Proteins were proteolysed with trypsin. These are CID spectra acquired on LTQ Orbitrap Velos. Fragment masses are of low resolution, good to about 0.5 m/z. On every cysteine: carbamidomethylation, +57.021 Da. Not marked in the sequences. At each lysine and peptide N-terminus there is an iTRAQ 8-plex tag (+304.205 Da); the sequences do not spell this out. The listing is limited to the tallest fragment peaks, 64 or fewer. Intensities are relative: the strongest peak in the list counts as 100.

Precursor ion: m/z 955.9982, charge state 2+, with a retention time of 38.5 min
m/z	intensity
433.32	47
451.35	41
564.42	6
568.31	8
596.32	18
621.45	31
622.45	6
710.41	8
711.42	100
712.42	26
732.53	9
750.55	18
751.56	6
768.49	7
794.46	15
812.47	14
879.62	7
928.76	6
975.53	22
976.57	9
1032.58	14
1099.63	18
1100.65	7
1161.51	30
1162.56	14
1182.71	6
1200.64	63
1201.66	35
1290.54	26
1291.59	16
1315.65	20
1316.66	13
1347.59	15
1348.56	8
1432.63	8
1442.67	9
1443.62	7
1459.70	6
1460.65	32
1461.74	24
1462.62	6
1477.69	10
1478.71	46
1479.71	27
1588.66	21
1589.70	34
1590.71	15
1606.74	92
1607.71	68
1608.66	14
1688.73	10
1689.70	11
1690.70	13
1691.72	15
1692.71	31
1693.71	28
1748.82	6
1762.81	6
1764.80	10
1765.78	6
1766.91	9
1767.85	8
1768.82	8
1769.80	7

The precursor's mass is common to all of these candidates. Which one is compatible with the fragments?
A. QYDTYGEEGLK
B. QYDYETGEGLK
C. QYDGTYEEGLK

The answer is A. Count the b and y ions that match: 19 for A, 14 for B and 17 for C.

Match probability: 0.99
Fragment matches:
* 451.35 = y1+
* 564.42 = y2+
* 621.45 = y3+
* 750.55 = y4+
* 879.62 = y5+
* 1099.63 = y7+
* 1200.64 = y8+
* 1315.65 = y9+
* 1478.71 = y10+
* 433.32 = b1+
* 596.32 = b2+
* 711.42 = b3+
* 812.47 = b4+
* 975.53 = b5+
* 1032.58 = b6+
* 1161.51 = b7+
* 1290.54 = b8+
* 1347.59 = b9+
* 1460.65 = b10+
* 732.53 = y4-H2O+
* 1182.71 = y8-H2O+
* 794.46 = b4-H2O+
* 1442.67 = b10-H2O+
* 568.31 = a2+
* 622.45 = y3+ 13C
* 712.42 = b3+ 13C
* 751.56 = y4+ 13C
* 976.57 = b5+ 13C
* 1100.65 = y7+ 13C
* 1162.56 = b7+ 13C
* 1201.66 = y8+ 13C
* 1291.59 = b8+ 13C
* 1316.66 = y9+ 13C
* 1348.56 = b9+ 13C
* 1479.71 = y10+ 13C